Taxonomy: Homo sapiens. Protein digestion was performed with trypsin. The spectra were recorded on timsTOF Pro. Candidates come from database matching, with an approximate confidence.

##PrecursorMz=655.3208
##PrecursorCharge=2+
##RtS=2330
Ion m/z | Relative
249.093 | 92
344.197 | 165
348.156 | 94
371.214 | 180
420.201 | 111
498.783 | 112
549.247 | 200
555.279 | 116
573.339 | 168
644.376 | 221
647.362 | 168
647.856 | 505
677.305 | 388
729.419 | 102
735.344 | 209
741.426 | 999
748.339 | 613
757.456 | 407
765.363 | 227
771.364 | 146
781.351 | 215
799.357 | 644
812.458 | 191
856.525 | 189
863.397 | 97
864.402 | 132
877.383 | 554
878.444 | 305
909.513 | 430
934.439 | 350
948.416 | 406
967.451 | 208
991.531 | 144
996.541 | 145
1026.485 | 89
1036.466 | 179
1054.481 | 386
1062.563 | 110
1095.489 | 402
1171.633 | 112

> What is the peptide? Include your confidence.
LTFAEAQEAC[+71.0371]R - almost certain, 99%

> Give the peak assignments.
344.197 b3-18, 348.156 int FAE, 420.201 y3, 549.247 y4, 677.305 y5, 748.339 y6, 877.383 y7, 948.416 y8, 1095.489 y9

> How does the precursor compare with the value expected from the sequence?
The error is +10.5 ppm, given a calculated m/z of 655.3139.

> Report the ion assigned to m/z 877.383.
You are looking at y7 at m/z 877.383, which corresponds to the last 7 residues (EAQEACR), charge 1+.